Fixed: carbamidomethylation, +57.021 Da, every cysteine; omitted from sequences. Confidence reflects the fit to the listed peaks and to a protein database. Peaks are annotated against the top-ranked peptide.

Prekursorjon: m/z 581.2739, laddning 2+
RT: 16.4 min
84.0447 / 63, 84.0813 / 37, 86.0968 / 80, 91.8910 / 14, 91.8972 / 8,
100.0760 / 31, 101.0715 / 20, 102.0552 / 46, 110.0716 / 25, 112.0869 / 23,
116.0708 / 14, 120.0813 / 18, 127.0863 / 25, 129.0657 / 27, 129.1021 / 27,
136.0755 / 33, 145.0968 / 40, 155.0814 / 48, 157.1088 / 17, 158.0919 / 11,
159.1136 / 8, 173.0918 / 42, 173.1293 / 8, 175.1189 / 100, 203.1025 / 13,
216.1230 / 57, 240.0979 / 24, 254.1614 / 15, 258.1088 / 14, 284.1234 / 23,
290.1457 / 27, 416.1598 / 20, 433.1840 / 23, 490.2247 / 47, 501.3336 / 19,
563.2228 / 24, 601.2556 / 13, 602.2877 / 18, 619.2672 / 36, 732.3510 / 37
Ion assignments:
y1 +R	175.1189
y2 +D	290.1457
y4 +AE	490.2247
y5 +E	619.2672
y6 +L	732.3510
b2 +AT	173.0918
y1-H2O	157.1088
y1-NH3	158.0919
y5-H2O	601.2556
b2-H2O	155.0814
b3-H2O	284.1234
a2	145.0968
EQ-H2O internal	240.0979
EQ internal	258.1088
immonium E-H2O	84.0447
immonium L/I	86.0968
immonium Q	101.0715
immonium E	102.0552
immonium R-NH3	112.0869
Match: ATEQLEAEDR 0.99
Formula: C46H76N14O21 | Calculated mass: 1160.5309 Da | Explained intensity: 61% | Bonds covered: 6 of 9 | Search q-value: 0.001 | Measured neutral mass: 1160.533 Da | Residues whose order the peaks leave open: A1-T2, E3-Q4, A7-E8

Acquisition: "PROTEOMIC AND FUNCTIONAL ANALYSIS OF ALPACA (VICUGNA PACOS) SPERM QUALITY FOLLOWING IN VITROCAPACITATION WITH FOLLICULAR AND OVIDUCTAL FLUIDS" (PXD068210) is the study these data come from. The biological source of the sample is Vicugna pacos. Recorded for this sample: material: follicular fluid; time: preovulatory (7-9 mm follicles). enzyme=trypsin. Acquisition: HCD on Q Exactive.